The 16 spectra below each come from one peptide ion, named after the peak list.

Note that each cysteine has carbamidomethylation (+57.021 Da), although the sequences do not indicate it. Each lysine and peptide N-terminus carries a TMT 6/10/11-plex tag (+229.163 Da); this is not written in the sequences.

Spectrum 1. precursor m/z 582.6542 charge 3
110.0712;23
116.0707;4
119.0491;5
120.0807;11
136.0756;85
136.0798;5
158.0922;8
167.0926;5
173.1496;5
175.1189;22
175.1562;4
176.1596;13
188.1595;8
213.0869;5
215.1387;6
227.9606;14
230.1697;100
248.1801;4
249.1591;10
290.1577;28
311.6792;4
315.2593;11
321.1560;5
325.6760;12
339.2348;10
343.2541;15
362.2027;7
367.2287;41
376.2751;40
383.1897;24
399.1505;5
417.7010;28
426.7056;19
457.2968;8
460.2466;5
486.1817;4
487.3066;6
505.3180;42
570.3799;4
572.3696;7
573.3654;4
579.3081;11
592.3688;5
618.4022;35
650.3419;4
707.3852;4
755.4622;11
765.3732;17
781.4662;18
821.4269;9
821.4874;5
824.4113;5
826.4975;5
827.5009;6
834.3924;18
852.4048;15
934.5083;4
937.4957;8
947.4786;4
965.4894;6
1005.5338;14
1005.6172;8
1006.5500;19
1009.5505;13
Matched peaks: [(376.28, "y1 +K"), (505.32, "y2 +E"), (618.40, "y3 +L"), (781.47, "y4 +Y"), (367.23, "b1 +H"), (579.31, "b3 +PD"), (290.16, "b3++"), (650.34, "b4 +A"), (325.68, "b4++"), (765.37, "b5 +D"), (383.19, "b5++"), (852.40, "b6 +S"), (426.71, "b6++"), (965.49, "b7 +L"), (487.31, "y2-H2O"), (834.39, "b6-H2O"), (417.70, "b6-H2O++"), (947.48, "b7-H2O"), (339.23, "a1"), (824.41, "a6"), (937.50, "a7"), (213.09, "PD internal"), (399.15, "PDAD internal"), (486.18, "PDADS internal"), (110.07, "imm. H"), (136.08, "imm. Y"), (230.17, "cleaved tag")]
Top candidate: HPDADSLYLEK, very strong
Modifications: only the fixed ones
Formula: C73[13C]8H126N16[15N]2O24
Precursor error: +0.4 ppm
Bond coverage: 9 of 10
Observed mass: 1744.941 Da

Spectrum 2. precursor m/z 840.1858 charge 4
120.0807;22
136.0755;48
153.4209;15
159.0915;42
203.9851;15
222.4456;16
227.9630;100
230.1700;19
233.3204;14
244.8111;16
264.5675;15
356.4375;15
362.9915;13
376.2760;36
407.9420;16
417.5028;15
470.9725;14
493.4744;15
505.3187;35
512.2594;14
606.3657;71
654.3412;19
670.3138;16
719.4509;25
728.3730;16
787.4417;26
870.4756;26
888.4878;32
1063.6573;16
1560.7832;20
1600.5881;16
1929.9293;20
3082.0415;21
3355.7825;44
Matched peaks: [(376.28, "y1 +K"), (505.32, "y2 +E"), (606.37, "y3 +T"), (719.45, "y4 +I"), (787.44, "b5"), (888.49, "b6 +T"), (870.48, "b6-H2O"), (120.08, "imm. F"), (136.08, "imm. Y"), (159.09, "imm. W"), (230.17, "cleaved tag")]
Top candidate: LDESLTYQQFLAQVEEEEAWITEK, strong
Modifications: only the fixed ones
Formula: C146[13C]8H235N31[15N]2O50
Precursor error: +2.1 ppm
Bond coverage: 6 of 23
Observed mass: 3356.714 Da

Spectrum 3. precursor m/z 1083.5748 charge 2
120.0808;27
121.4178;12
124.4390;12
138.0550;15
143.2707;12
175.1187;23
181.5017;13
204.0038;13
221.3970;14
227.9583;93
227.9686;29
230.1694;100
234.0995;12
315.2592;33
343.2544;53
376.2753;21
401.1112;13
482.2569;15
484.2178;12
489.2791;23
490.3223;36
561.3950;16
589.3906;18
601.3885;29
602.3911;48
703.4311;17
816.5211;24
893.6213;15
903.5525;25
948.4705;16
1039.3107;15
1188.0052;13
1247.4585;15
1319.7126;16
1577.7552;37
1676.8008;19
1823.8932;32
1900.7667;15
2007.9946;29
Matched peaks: [(175.12, "y1 +R"), (489.28, "y4 +NLS"), (948.47, "y8"), (1577.76, "y14"), (1676.80, "y15 +V"), (1823.89, "y16 +F"), (343.25, "b1 +L"), (490.32, "b2 +F"), (589.39, "b3 +V"), (703.43, "b5 +GG"), (816.52, "b6 +L"), (903.55, "b7 +S"), (1319.71, "b10 +WET"), (315.26, "a1"), (561.40, "a3"), (120.08, "imm. F"), (230.17, "cleaved tag")]
Top candidate: LFVGGLSWETTQENLSR, very strong
Modifications: only the fixed ones
Formula: C94[13C]4H153N24[15N]O30
Precursor error: +1.4 ppm
Bond coverage: 10 of 16
Observed mass: 2165.135 Da

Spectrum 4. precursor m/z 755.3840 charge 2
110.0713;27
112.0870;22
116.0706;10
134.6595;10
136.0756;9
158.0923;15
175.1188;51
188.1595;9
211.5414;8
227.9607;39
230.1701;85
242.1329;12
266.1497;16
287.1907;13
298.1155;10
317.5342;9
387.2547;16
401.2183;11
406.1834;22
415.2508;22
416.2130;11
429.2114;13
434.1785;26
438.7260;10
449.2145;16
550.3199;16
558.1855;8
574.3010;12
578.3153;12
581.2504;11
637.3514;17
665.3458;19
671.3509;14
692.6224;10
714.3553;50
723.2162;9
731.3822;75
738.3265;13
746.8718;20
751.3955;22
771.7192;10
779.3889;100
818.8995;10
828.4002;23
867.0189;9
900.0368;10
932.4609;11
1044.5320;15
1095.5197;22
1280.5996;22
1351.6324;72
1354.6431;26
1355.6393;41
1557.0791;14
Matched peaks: [(175.12, "y1 +R"), (731.38, "y7"), (932.46, "y9 +SN"), (1095.52, "y10 +Y"), (287.19, "b1 +G"), (415.25, "b2 +Q"), (578.32, "b3 +Y"), (665.35, "b4 +S"), (779.39, "b5 +N"), (1044.53, "b8 +PPA"), (158.09, "y1-NH3"), (449.21, "y4-NH3"), (714.36, "y7-NH3"), (828.40, "y8-NH3"), (387.25, "a2"), (550.32, "a3"), (637.35, "a4"), (751.40, "a5"), (746.87, "prec-NH3++"), (266.15, "PPA internal"), (429.21, "PPAY internal"), (112.09, "imm. R-NH3"), (136.08, "imm. Y"), (230.17, "cleaved tag")]
Top candidate: GQYSNPPAYGAR, very strong
Modifications: only the fixed ones
Formula: C64[13C]4H101N18[15N]O20
Precursor error: -2.7 ppm
Bond coverage: 7 of 11
Observed mass: 1508.753 Da

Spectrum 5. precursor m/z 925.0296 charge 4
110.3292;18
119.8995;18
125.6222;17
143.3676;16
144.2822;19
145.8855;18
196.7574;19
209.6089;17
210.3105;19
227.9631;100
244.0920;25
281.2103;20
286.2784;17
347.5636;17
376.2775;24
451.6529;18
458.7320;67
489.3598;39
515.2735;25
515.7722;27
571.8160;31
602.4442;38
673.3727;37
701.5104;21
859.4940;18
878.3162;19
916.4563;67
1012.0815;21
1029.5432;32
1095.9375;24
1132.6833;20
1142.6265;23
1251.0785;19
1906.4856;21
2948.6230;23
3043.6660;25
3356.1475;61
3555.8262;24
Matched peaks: [(376.28, "y1 +K"), (489.36, "y2 +I"), (602.44, "y3 +L"), (701.51, "y4 +V"), (673.37, "b4"), (916.46, "b6 +QD"), (1029.54, "b7 +L"), (1142.63, "b8 +L")]
Top candidate: SQEVQDLLLLDVTPLSLGIETAGGVMSVLIK, strong
Modifications: only the fixed ones
Formula: C160[13C]8H288N36[15N]2O51S
Precursor error: -4.0 ppm
Bond coverage: 8 of 30
Observed mass: 3696.089 Da

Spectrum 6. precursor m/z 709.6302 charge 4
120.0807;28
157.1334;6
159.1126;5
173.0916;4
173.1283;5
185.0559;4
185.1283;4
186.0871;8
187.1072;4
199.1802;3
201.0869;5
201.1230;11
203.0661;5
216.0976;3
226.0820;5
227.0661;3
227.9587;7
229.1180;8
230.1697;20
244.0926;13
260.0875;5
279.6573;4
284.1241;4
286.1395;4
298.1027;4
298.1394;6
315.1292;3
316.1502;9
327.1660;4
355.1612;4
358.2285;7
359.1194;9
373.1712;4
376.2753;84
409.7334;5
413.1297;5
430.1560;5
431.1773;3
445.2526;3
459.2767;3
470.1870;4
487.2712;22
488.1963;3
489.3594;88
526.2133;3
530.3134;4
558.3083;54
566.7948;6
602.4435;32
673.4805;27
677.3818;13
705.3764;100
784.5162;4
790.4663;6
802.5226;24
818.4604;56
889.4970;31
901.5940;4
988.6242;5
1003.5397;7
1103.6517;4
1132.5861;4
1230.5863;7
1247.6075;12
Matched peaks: [(376.28, "y1 +K"), (489.36, "y2 +I"), (602.44, "y3 +L"), (673.48, "y4 +A"), (802.52, "y5 +E"), (901.59, "y6 +V"), (988.62, "y7 +S"), (1103.65, "y8 +D"), (358.23, "b1 +Q"), (487.27, "b2 +E"), (558.31, "b3 +A"), (705.38, "b4 +F"), (818.46, "b5 +L"), (889.50, "b6 +A"), (1003.54, "b7 +N"), (1132.59, "b8 +E"), (1247.61, "b9 +D"), (784.52, "y5-H2O"), (1230.59, "b9-NH3"), (459.28, "a2"), (530.31, "a3"), (677.38, "a4"), (790.47, "a5"), (157.13, "LA-CO internal"), (159.11, "SV-CO internal"), (173.09, "EA-CO internal"), (173.13, "SL-CO internal"), (185.06, "DS-H2O internal"), (185.13, "LA internal"), (186.09, "AN internal"), (187.11, "SV internal"), (201.09, "EA internal"), (201.12, "SL internal"), (203.07, "DS internal"), (216.10, "NE-CO internal"), (226.08, "NE-H2O internal"), (229.12, "DL internal"), (244.09, "NE internal"), (260.09, "GDS internal"), (286.14, "DLG internal"), (298.14, "DSL-H2O internal"), (315.13, "ANE internal"), (316.15, "DSL internal"), (359.12, "NED internal"), (373.17, "LGDS internal"), (430.16, "ANED internal"), (431.18, "DSLD internal"), (120.08, "imm. F"), (230.17, "cleaved tag")]
Top candidate: QEAFLANEDLGDSLDSVEALIK, very strong
Modifications: only the fixed ones
Formula: C119[13C]8H205N27[15N]2O43
Precursor error: -1.3 ppm
Bond coverage: 17 of 21
Observed mass: 2834.492 Da

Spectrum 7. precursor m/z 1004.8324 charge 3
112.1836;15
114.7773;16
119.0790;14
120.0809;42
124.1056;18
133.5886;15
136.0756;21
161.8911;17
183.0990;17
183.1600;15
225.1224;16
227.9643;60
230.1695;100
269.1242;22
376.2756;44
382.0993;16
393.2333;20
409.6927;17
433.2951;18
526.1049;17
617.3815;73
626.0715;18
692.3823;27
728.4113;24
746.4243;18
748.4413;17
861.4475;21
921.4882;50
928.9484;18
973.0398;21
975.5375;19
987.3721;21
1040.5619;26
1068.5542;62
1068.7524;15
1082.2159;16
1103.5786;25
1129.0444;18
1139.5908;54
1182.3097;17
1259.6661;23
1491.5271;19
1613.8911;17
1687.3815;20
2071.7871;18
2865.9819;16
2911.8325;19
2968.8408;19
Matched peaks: [(376.28, "y1 +K"), (433.30, "y2 +G"), (617.38, "y4 +PS"), (746.42, "y5 +E"), (861.45, "y6 +D"), (1103.58, "y8 +EL"), (1259.67, "y10 +GV"), (393.23, "b1 +Y"), (692.38, "b4 +LGE"), (921.49, "b6 +TQ"), (1068.55, "b7 +F"), (1139.59, "b8 +A"), (728.41, "y5-H2O"), (1040.56, "a7"), (269.12, "PGN internal"), (120.08, "imm. F"), (136.08, "imm. Y"), (230.17, "cleaved tag")]
Top candidate: YLGETQFAPGNWCGVELDEPSGK, very strong
Modifications: only the fixed ones
Formula: C129[13C]8H204N30[15N]2O42S
Precursor error: +0.4 ppm
Bond coverage: 12 of 22
Observed mass: 3011.475 Da

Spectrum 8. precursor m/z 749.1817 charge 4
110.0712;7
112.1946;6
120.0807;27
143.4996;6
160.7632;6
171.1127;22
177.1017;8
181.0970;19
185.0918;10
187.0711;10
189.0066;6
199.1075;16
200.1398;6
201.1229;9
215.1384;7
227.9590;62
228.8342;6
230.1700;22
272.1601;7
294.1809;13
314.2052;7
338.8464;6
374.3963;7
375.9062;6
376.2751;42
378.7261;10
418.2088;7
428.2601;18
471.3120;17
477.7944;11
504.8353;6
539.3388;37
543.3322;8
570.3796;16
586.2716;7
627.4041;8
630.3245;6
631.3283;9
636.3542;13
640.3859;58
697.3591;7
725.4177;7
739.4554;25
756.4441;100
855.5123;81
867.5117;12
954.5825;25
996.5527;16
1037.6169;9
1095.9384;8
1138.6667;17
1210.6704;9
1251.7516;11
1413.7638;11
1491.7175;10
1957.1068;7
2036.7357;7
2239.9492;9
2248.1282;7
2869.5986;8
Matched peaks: [(376.28, "y1 +K"), (539.34, "y2 +Y"), (640.39, "y3 +T"), (739.46, "y4 +V"), (867.51, "y5 +Q"), (996.55, "y6 +E"), (1413.76, "y10"), (471.31, "b2 +LQ"), (570.38, "b3 +V"), (627.40, "b4 +G"), (756.44, "b5 +E"), (855.51, "b6 +V"), (954.58, "b7 +V"), (1037.62, "b8-H2O"), (1138.67, "b9-H2O"), (1251.75, "b10-H2O"), (171.11, "IG internal"), (181.10, "PT-H2O internal"), (187.07, "GE internal"), (199.11, "PT internal"), (201.12, "VT internal"), (215.14, "TI internal"), (272.16, "TIG internal"), (418.21, "GFNV internal"), (630.32, "PTIGFN internal"), (120.08, "imm. F"), (230.17, "cleaved tag")]
Top candidate: LQVGEVVTTIPTIGFNVEQVTYK, very strong
Modifications: only the fixed ones
Formula: C132[13C]8H227N29[15N]2O40
Precursor error: +2.9 ppm
Bond coverage: 13 of 22
Observed mass: 2992.698 Da

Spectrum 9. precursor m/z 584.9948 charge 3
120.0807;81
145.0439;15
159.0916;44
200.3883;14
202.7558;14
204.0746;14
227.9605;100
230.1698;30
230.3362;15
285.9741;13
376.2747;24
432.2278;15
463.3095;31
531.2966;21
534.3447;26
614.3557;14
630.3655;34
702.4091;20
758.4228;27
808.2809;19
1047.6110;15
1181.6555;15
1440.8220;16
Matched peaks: [(376.27, "y1 +K"), (463.31, "y2 +S"), (534.34, "y3 +A"), (432.23, "b2 +DS"), (531.30, "b3 +V"), (630.37, "b4 +V"), (758.42, "b6 +AG"), (702.41, "y4-H2O"), (120.08, "imm. F"), (159.09, "imm. W"), (230.17, "cleaved tag")]
Top candidate: DSVVAGFQWASK, very strong
Modifications: only the fixed ones
Formula: C75[13C]8H127N17[15N]2O22
Precursor error: +0.8 ppm
Bond coverage: 7 of 11
Observed mass: 1751.963 Da

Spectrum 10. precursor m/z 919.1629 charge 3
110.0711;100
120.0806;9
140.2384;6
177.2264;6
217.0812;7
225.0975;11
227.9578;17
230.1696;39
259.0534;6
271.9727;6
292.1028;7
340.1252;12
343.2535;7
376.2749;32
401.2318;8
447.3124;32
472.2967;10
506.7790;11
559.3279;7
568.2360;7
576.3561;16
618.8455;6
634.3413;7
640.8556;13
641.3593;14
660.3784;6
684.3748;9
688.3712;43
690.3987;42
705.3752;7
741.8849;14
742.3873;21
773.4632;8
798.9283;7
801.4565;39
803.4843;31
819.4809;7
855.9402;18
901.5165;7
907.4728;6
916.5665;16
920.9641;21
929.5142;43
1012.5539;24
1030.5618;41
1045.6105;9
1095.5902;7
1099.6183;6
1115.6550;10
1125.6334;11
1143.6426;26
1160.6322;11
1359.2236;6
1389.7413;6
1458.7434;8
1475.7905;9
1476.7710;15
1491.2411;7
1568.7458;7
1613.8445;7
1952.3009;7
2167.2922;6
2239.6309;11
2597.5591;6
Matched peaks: [(376.27, "y1 +K"), (447.31, "y2 +A"), (576.36, "y3 +E"), (690.40, "y4 +N"), (803.48, "y5 +L"), (916.57, "y6 +L"), (1045.61, "y7 +E"), (1160.63, "y8 +D"), (1475.79, "y11 +SDL"), (343.25, "b1 +L"), (472.30, "b2 +E"), (559.33, "b3 +S"), (688.37, "b4 +E"), (801.46, "b5 +L"), (929.51, "b6 +Q"), (1030.56, "b7 +T"), (1143.64, "b8 +L"), (640.86, "b9++ +H"), (684.37, "b10++ +S"), (741.88, "b11++ +D"), (855.94, "b13++ +LD"), (1458.74, "y11-NH3"), (1012.55, "b7-H2O"), (1125.63, "b8-H2O"), (660.38, "a4"), (773.46, "a5"), (901.52, "a6"), (1115.66, "a8"), (217.08, "ES internal"), (225.10, "HS internal"), (340.13, "HSD internal"), (110.07, "imm. H"), (230.17, "cleaved tag"), (641.36, "b9++ iso1"), (742.39, "b11++ iso1")]
Top candidate: LESELQTLHSDLDELLNEAK, very strong
Modifications: only the fixed ones
Formula: C114[13C]8H201N27[15N]2O42
Precursor error: -0.9 ppm
Bond coverage: 19 of 19
Observed mass: 2754.467 Da

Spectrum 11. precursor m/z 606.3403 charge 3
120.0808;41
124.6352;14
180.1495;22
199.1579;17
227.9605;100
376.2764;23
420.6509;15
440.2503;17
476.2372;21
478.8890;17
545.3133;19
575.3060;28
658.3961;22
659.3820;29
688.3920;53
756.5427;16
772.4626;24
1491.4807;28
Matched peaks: [(659.38, "y6"), (772.46, "y7 +L"), (476.24, "b2 +MD"), (575.31, "b3 +V"), (688.39, "b4 +L")]
Top candidate: MDVLIEDLGLNTVR, strong
Modifications: only the fixed ones
Formula: C76[13C]4H138N19[15N]O25S
Precursor error: +1.3 ppm
Bond coverage: 5 of 13
Observed mass: 1815.999 Da

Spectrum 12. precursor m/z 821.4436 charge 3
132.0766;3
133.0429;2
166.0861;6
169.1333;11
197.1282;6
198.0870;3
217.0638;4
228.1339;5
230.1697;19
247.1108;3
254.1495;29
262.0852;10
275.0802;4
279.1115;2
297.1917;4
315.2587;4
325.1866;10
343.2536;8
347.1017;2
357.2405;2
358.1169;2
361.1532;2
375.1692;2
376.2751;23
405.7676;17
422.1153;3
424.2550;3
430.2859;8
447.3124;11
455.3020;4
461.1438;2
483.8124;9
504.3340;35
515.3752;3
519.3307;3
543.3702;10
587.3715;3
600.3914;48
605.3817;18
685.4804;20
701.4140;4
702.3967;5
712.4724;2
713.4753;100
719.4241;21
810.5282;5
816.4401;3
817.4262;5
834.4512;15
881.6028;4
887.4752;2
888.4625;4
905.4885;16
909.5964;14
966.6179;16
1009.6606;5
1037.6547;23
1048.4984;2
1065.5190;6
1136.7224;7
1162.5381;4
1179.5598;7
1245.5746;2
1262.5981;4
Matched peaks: [(376.28, "y1 +K"), (447.31, "y2 +A"), (504.33, "y3 +G"), (605.38, "y4 +T"), (719.42, "y5 +N"), (834.45, "y6 +D"), (905.49, "y7 +A"), (1065.52, "y8 +C"), (1179.56, "y9 +N"), (343.25, "b1 +I"), (430.29, "b2 +S"), (543.37, "b3 +L"), (600.39, "b4 +G"), (713.48, "b5 +L"), (810.53, "b6 +P"), (909.60, "b7 +V"), (966.62, "b8 +G"), (1037.65, "b9 +A"), (1136.72, "b10 +V"), (587.37, "y4-H2O"), (701.41, "y5-H2O"), (702.40, "y5-NH3"), (816.44, "y6-H2O"), (817.43, "y6-NH3"), (887.48, "y7-H2O"), (888.46, "y7-NH3"), (1048.50, "y8-NH3"), (1162.54, "y9-NH3"), (1262.60, "y10-CH4SO"), (315.26, "a1"), (515.38, "a3"), (685.48, "a5"), (881.60, "a7"), (1009.66, "a9"), (169.13, "PV-CO internal"), (197.13, "PV internal"), (228.13, "VGA internal"), (247.11, "VM[Oxidation] internal"), (254.15, "PVG internal"), (262.09, "M[Oxidation]N internal"), (275.08, "NC internal"), (325.19, "PVGA internal"), (347.10, "CAD internal"), (361.15, "VM[Oxidation]N internal"), (375.17, "GAVM[Oxidation] internal"), (422.12, "M[Oxidation]NC internal"), (424.26, "PVGAV internal"), (461.14, "NCAD internal"), (133.04, "imm. C(cam)"), (230.17, "cleaved tag")]
Top candidate: ISLGLPVGAVM[Oxidation]NCADNTGAK, very strong
Modifications: oxidation on M11
Formula: C99[13C]8H182N26[15N]2O33S2
Precursor error: +0.6 ppm
Bond coverage: 19 of 19
Observed mass: 2461.309 Da

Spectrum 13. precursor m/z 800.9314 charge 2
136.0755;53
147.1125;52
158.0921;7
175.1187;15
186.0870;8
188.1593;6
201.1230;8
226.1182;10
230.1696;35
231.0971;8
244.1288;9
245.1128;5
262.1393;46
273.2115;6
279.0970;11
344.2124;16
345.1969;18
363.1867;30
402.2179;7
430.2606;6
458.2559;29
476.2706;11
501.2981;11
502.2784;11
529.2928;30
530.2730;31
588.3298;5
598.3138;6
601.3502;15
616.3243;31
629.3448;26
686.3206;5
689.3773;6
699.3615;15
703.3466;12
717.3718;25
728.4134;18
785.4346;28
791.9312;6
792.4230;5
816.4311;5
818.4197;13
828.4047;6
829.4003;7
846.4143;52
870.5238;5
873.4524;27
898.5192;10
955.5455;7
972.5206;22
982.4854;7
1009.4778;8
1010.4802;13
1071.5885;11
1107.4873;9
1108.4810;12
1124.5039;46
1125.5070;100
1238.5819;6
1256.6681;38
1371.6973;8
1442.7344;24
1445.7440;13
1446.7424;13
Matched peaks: [(175.12, "y1 +R"), (703.35, "y7"), (816.43, "y8 +I"), (873.45, "y9 +G"), (972.52, "y10 +V"), (1071.59, "y11 +V"), (1256.67, "y13 +GQ"), (345.20, "b1 +D"), (402.22, "b2 +G"), (530.27, "b3 +Q"), (629.34, "b4 +V"), (728.41, "b5 +V"), (785.43, "b6 +G"), (898.52, "b7 +I"), (955.55, "b8 +G"), (158.09, "y1-NH3"), (686.32, "y7-NH3"), (502.28, "a3"), (601.35, "a4"), (870.52, "a7"), (791.93, "prec-H2O++"), (792.42, "prec-NH3++"), (186.09, "GAG internal"), (230.17, "cleaved tag")]
Top candidate: DGQVVGIGAGQQSR, very strong
Modifications: only the fixed ones
Formula: C63[13C]4H114N21[15N]O23
Precursor error: -3.1 ppm
Bond coverage: 9 of 13
Observed mass: 1599.848 Da

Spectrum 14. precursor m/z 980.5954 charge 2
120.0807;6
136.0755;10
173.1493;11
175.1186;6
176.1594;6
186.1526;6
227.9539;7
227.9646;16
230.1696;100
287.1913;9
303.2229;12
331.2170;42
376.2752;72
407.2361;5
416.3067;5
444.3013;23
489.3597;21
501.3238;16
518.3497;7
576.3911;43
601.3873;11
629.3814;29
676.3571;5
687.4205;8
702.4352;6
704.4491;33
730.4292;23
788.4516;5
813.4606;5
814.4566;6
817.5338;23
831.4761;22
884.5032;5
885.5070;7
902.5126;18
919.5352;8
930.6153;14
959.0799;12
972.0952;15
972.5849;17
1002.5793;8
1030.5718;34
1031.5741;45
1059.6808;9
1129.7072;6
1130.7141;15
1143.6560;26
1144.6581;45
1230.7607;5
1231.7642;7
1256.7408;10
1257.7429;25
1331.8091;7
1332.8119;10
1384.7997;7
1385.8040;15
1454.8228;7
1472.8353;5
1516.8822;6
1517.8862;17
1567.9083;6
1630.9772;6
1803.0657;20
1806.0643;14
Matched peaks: [(376.28, "y1 +K"), (489.36, "y2 +I"), (576.39, "y3 +S"), (704.45, "y4 +Q"), (817.53, "y5 +I"), (930.62, "y6 +L"), (1129.71, "y8 +AQ"), (1230.76, "y9 +T"), (1331.81, "y10 +T"), (1516.88, "y12 +GQ"), (331.22, "b1 +T"), (444.30, "b2 +L"), (501.32, "b3 +G"), (629.38, "b4 +Q"), (730.43, "b5 +T"), (831.48, "b6 +T"), (902.51, "b7 +A"), (1030.57, "b8 +Q"), (1143.66, "b9 +L"), (1256.74, "b10 +I"), (1384.80, "b11 +Q"), (687.42, "y4-NH3"), (813.46, "b6-H2O"), (814.46, "b6-NH3"), (884.50, "b7-H2O"), (303.22, "a1"), (416.31, "a2"), (601.39, "a4"), (702.44, "a5"), (1002.58, "a8"), (230.17, "cleaved tag"), (1231.76, "y9 iso1"), (1332.81, "y10 iso1")]
Top candidate: TLGQTTAQLIQSIK, very strong
Modifications: only the fixed ones
Formula: C81[13C]8H156N20[15N]2O26
Precursor error: -0.4 ppm
Bond coverage: 13 of 13
Observed mass: 1959.176 Da

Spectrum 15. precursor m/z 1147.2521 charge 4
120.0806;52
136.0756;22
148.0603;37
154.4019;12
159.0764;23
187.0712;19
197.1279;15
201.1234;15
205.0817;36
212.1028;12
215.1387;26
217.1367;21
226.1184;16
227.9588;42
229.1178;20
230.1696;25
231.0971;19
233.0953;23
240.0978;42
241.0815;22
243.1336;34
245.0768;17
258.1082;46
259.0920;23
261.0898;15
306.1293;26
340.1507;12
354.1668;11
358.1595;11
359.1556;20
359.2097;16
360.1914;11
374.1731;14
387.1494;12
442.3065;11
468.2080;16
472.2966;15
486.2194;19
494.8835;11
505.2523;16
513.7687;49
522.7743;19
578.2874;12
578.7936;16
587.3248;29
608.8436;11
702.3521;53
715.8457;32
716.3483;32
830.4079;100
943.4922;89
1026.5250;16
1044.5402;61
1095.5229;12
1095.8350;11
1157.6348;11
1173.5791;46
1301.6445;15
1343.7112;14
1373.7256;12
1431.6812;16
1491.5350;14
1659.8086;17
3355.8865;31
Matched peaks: [(148.06, "y1 +E"), (205.08, "y2 +G"), (306.13, "y3 +T"), (359.21, "b1 +E"), (472.30, "b2 +L"), (587.32, "b3 +D"), (702.35, "b4 +D"), (830.41, "b5 +Q"), (943.49, "b6 +L"), (1044.54, "b7 +T"), (1173.58, "b8 +E"), (1301.64, "b9 +Q"), (187.07, "y2-H2O"), (1026.53, "b7-H2O"), (340.15, "ELD-H2O internal"), (358.16, "ELD internal"), (359.16, "TEQ internal"), (374.17, "MIE internal"), (387.15, "EQE internal"), (486.22, "QELD internal"), (120.08, "imm. F"), (230.17, "cleaved tag")]
Top candidate: ELDDQLTEQELDIMIEEIDSDGSGTVDFDEFMEMMTGE, strong
Modifications: only the fixed ones
Formula: C189[13C]4H298N41[15N]O78S4
Precursor error: +3.5 ppm
Bond coverage: 12 of 37
Observed mass: 4584.979 Da

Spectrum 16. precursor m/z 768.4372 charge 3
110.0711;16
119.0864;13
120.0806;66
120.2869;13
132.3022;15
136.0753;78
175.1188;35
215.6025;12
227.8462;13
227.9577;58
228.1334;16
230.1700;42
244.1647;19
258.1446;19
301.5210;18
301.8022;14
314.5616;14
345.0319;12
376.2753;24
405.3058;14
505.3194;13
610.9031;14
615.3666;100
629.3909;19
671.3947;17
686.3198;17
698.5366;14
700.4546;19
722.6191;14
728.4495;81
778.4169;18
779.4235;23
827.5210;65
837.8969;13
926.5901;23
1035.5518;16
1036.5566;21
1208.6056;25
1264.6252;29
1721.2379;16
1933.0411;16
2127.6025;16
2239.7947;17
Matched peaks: [(175.12, "y1 +R"), (778.42, "y7"), (1035.55, "y10 +GSL"), (1264.63, "y13 +GGD"), (615.37, "b4"), (728.45, "b5 +L"), (827.52, "b6 +V"), (926.59, "b7 +V"), (779.42, "y16-H2O++"), (700.45, "a5"), (228.13, "NL internal"), (258.14, "GSL internal"), (120.08, "imm. F"), (230.17, "cleaved tag"), (1036.56, "y10 iso1")]
Top candidate: GITNLVVIGGDGSLTGANLFR, strong
Modifications: only the fixed ones
Formula: C99[13C]4H172N27[15N]O31
Precursor error: +2.2 ppm
Bond coverage: 8 of 20
Observed mass: 2302.290 Da

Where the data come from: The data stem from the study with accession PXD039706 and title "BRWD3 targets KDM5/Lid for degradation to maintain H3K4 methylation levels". In terms of species, the sample is from Drosophila melanogaster. Sample conditions: material: embryos; time: 18-24 h after egg laying; extract: anti-HA immunoprecipitation; mixed conditions: BRWD3-HA IP and Oregon-R control IP, 3 replicates each. Digest: trypsin. The fragmentation method was HCD, and the measurements were made on Orbitrap Fusion.